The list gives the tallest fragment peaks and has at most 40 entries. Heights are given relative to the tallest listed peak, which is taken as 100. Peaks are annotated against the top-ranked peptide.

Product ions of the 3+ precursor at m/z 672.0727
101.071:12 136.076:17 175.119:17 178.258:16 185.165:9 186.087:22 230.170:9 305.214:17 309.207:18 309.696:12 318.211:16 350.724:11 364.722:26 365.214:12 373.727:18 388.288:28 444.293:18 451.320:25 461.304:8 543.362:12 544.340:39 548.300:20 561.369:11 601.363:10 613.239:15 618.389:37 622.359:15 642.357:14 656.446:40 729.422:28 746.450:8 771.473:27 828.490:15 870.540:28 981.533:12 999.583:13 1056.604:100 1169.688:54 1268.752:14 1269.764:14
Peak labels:
y1 +R: 175.119
y4 +GIV: 444.293
y5 +V: 543.362
y6 +L: 656.446
y7 +D: 771.473
y8 +V: 870.540
y9 +E: 999.583
y10 +G: 1056.604
y11 +L: 1169.688
y12 +V: 1268.752
b2 +QK[+304.2071]: 561.369
b3 +G: 618.389
b3²⁺: 309.696
b4 +Q: 746.450
b4²⁺: 373.727
b2-NH3: 544.340
b3-NH3: 601.363
b4-NH3: 729.422
b4-H2O²⁺: 364.722
b4-NH3²⁺: 365.214
b5-NH3: 828.490
a1: 101.071
internal-GQ: 186.087
intact tag: 305.214
y12 M+1: 1269.764
Peptide call: QK[+304.2071]GQVLGEVDLVGIVR
Confidence in the match: 0.99
Could also be: -
Mods: a TMTpro tag on K2
Elemental formula: C83[13C]7H157N23[15N]2O26
Calculated mass: 2013.1907 Da
Precursor mass error: +2.8 ppm
Explained intensity: 72%
From protein: Surfeit locus protein 1 (Surf1, P09925)
Protein positions: 199-214
Species: Mus musculus
Neutral mass: 2013.196 Da
Order not shown by the fragments: Q1-K2, G13-V15

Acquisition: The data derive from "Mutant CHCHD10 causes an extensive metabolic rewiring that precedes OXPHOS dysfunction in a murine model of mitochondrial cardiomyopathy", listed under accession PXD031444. The sample analysed here came from Mus musculus. Recorded for this sample: material: heart. The proteins underwent trypsin digestion. Instrument = Orbitrap Fusion Lumos; fragmentation = HCD.